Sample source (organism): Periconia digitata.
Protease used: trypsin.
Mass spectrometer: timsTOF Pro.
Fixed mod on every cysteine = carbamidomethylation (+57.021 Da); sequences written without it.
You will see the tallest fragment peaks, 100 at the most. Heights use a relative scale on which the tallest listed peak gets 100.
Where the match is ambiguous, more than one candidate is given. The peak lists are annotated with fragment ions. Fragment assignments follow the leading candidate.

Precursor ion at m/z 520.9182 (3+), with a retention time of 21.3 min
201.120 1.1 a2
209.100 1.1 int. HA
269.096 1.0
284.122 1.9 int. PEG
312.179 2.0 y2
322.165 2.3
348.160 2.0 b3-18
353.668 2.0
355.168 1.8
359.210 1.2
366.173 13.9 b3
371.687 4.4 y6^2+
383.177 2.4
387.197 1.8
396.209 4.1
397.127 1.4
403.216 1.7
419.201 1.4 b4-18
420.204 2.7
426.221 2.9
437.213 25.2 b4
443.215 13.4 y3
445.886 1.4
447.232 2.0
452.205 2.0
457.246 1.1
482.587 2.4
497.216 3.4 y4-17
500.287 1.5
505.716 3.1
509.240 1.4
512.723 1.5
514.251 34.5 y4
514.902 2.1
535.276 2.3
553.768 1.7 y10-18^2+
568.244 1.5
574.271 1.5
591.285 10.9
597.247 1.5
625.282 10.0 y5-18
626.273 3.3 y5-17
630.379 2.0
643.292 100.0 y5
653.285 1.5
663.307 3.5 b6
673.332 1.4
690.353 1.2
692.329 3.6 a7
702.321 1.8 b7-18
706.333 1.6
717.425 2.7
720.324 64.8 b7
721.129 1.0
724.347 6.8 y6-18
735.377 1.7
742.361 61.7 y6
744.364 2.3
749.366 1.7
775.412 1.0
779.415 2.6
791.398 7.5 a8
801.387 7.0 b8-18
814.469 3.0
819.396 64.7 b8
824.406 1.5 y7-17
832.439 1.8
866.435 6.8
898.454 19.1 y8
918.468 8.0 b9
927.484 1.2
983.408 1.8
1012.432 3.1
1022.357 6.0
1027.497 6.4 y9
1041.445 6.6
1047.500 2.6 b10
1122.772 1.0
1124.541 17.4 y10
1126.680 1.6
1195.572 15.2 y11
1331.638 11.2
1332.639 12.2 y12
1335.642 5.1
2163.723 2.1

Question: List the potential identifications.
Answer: DIHAPEGVVEAMHR (prob. 0.99)

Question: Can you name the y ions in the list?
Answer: y2, y3, y4, y5, y6, y8, y9, y10, y11 and y12.

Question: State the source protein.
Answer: Band 7 domain-containing protein (PDIGIT_LOCUS1029, A0A9W4XDM8), residues 222 to 235.